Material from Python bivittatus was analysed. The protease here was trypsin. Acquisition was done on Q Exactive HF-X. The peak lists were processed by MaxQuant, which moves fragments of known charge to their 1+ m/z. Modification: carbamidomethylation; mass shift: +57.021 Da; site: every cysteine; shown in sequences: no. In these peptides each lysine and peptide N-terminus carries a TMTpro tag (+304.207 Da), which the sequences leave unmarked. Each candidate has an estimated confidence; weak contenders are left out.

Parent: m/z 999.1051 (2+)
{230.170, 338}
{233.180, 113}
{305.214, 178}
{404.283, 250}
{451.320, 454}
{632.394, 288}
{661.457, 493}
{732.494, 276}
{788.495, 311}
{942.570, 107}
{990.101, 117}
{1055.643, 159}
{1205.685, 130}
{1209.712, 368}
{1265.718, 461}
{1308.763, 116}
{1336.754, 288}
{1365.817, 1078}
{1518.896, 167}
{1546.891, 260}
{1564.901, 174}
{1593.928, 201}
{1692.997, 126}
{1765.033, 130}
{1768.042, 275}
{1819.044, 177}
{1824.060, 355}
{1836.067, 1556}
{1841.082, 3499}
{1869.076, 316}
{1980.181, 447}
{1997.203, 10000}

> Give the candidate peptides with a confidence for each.
1. VLDRPGPPEAPLK	secure

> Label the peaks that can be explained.
- 305.214: whole tag
- 404.283: b1
- 451.320: y1
- 632.394: b3
- 661.457: y3
- 732.494: y4
- 788.495: b4
- 942.570: b6
- 990.101: precursor-H2O^2
- 1055.643: y7
- 1209.712: y9
- 1265.718: b9
- 1308.763: a10
- 1336.754: b10
- 1365.817: y10
- 1518.896: a12
- 1546.891: b12
- 1593.928: y12
- 1997.203: precursor

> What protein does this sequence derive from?
Titin (TTN, A0A9F5I8Y1), residues 24091 to 24103.

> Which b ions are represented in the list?
b1, b3, b4, b6, b9, b10 and b12.